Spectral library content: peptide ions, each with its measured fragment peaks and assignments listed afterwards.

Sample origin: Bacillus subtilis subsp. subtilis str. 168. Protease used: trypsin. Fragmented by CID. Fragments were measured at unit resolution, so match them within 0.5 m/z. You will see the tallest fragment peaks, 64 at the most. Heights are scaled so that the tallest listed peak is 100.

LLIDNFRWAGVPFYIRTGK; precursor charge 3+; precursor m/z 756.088
442.99 7 = y7 2+
491.39 100 = y8 2+
492.32 9
537.34 12
541.20 8
550.41 12
574.18 8
586.93 17
593.84 10 = b10 2+
609.42 7
624.45 8
625.40 8
629.52 11
643.60 11 = b11 2+
657.52 13
662.22 8
680.91 16 = y17 3+
699.92 20
719.09 7
720.34 7
735.37 8
737.47 36 = y6
738.48 29
741.61 9
744.28 7
747.20 7
804.34 21
849.62 9 = y14 2+
853.51 12
854.55 12 = b7-H2O
857.20 10
862.18 9
884.56 15 = y7
885.54 7 = y7 13C
892.77 17
896.50 7
903.54 18 = b15 2+
907.04 16
927.61 10
936.28 76
937.49 8
946.30 8
947.13 8
962.04 7
964.33 31 = y16 2+
981.65 82 = y8
982.60 40 = y8 13C
983.62 11
992.78 36
1003.92 10
1013.10 7
1020.83 49 = y17 2+
1021.74 14
1026.20 8
1049.74 12
1059.52 7
1060.86 8 = b18 2+
1070.65 7
1099.72 10
1168.71 15 = b10-H2O
1186.74 13 = b10
1187.80 8 = b10 13C
1285.80 47 = b11
1286.83 30 = b11 13C
Posterior probability: 0.99

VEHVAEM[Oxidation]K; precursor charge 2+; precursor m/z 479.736
230.21 9
262.10 10
294.19 7 = y2
333.68 10
348.18 11 = b3-H2O
364.96 10
365.91 60 = y6 2+ or b3
370.28 12
374.90 7
379.30 38
380.23 10
389.07 9
392.48 10
393.97 21
403.92 7
405.16 7 = y3-H2O
406.23 17
415.36 10
418.19 7
419.04 10
419.95 12
421.12 12
421.85 11
422.87 27
426.53 8
431.28 12
433.24 7
435.19 7
436.36 12
437.81 12
438.92 9
445.16 7
446.16 7
446.89 11
447.98 39
449.01 16
449.95 7
452.74 8
456.93 16
457.86 7
460.41 12
461.17 29
462.02 54
463.03 20
464.29 12
465.28 20 = b4
466.74 14
468.14 42
470.42 100 = precursor-H2O 2+
471.38 26
494.19 18 = y4
495.21 7 = y4 13C
575.51 9
582.25 10
593.39 20 = y5
620.41 7
651.45 7
665.44 8 = b6
666.29 9
683.40 8
730.36 10 = y6
753.40 10
813.43 7
829.41 9
Posterior probability: 0.99

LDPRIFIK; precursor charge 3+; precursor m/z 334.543
183.10 2
201.08 4 = a2
229.09 17 = b2
230.10 1
284.68 1
325.86 1
387.43 100 = y6 2+
388.20 1
407.35 1
444.91 8 = y7 2+
553.42 2
Posterior probability: 0.99

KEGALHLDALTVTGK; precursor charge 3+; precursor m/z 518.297
234.09 6
265.06 5
275.24 5
318.60 6
387.36 5
423.71 4
424.37 7
432.77 9 = b8 2+ or y13 3+
451.69 6
468.26 4
496.69 7
497.48 6
499.44 9 = b5
500.32 12
502.33 5
505.42 15 = y5
506.44 7
507.13 5
508.69 54
509.33 14
546.60 19
547.37 5
550.70 6
557.48 5
570.37 8
575.18 15
576.02 8
578.22 10
579.02 8
583.36 6
596.23 21
597.06 10
601.17 100
615.06 5
618.25 5
621.31 8
624.27 4
625.10 12 = b12 2+
633.75 9
634.53 12
636.41 6 = b6
643.24 53
644.01 21
648.48 12 = y13 2+
660.75 10
661.46 5
662.66 5
683.23 6
684.18 7
684.97 4
689.54 12 = y7
693.74 20
694.59 9
698.76 11
704.10 10 = b14 2+ or y14-H2O 2+
713.06 27 = y14 2+
800.50 21
801.52 12
804.50 12 = y8
864.51 19 = b8
865.55 6 = b8 13C
901.63 8
902.62 5
917.56 6
Posterior probability: 0.99